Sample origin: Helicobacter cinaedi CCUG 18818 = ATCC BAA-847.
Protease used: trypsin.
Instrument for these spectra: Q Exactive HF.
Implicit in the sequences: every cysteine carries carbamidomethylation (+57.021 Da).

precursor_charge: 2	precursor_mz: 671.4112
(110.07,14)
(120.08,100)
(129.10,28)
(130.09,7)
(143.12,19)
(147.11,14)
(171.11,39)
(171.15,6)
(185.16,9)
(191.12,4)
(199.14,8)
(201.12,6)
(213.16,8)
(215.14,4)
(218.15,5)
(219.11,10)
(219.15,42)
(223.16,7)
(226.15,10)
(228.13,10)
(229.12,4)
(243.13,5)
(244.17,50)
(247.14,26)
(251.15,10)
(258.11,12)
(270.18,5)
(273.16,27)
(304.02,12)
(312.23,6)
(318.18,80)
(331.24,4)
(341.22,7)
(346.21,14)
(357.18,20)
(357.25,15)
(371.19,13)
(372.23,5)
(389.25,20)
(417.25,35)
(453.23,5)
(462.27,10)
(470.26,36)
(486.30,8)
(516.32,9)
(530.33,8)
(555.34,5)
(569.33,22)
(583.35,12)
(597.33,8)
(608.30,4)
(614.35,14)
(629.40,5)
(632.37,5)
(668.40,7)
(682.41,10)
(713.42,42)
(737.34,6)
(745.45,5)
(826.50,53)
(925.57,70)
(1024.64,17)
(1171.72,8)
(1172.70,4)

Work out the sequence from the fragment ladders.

A neutral mass of 1340.808 Da follows from the precursor at m/z 671.4112 with charge 2+.

y series, read from the C-terminus, beginning at water plus a proton (19.018):
y1 147.11: +128.09 = K
y2 244.17: +97.06 = P
y3 357.25: +113.08 = L/I
y5 614.35: +257.10 = tentatively A + W, or C(+57.02) + P, or E + Q, order unknown
y6 713.42: +99.07 = V
y7 826.50: +113.08 = L/I
y8 925.57: +99.07 = V
y9 1024.64: +99.07 = V
y10 1171.72: +147.08 = F
Step from the last y ion to MH+: 170.10 = tentatively A + V, or G + L/I, order unknown

Here is the b series, read from the N-terminus and starting from a proton (1.007):
b2 171.11: +170.10 = tentatively A + V, or G + L/I, order unknown
b3 318.18: +147.07 = F
b4 417.25: +99.07 = V
b5 516.32: +99.07 = V
b6 629.40: +113.08 = L/I

That gives (170.10 Da)FVVLV(257.10 Da)LPK; these steps do not settle the rest. Read L as L or I.

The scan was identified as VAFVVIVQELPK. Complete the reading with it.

Gap 170.10 -> VA (170.106)
Gap 257.10 -> QE (257.101)
Whole peptide: calculated 1340.807 Da, measured 1340.808.

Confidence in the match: near certain, 99%
Annotated peaks: 120.08 -> immonium F; 129.10 -> y1-H2O; 130.09 -> y1-NH3; 143.12 -> a2; 147.11 -> y1; 171.11 -> b2; 171.15 -> internal VV-CO; 185.16 -> internal VI-CO; 191.12 -> internal AF-CO; 199.14 -> internal VV; 213.16 -> internal VI; 215.14 -> internal EL-CO; 219.11 -> internal AF; 219.15 -> internal FV-CO; 226.15 -> y2-H2O; 228.13 -> internal VQ; 243.13 -> internal EL; 244.17 -> y2; 247.14 -> internal FV; 258.11 -> internal QE; 312.23 -> internal VVI; 318.18 -> b3; 341.22 -> internal IVQ; 346.21 -> internal FVV; 357.18 -> internal VQE; 357.25 -> y3; 371.19 -> internal QEL; 389.25 -> a4; 417.25 -> b4; 470.26 -> internal IVQE; 516.32 -> b5; 597.33 -> y5-NH3; 614.35 -> y5; 629.40 -> b6; 713.42 -> y6; 826.50 -> y7; 925.57 -> y8; 1024.64 -> y9; 1171.72 -> y10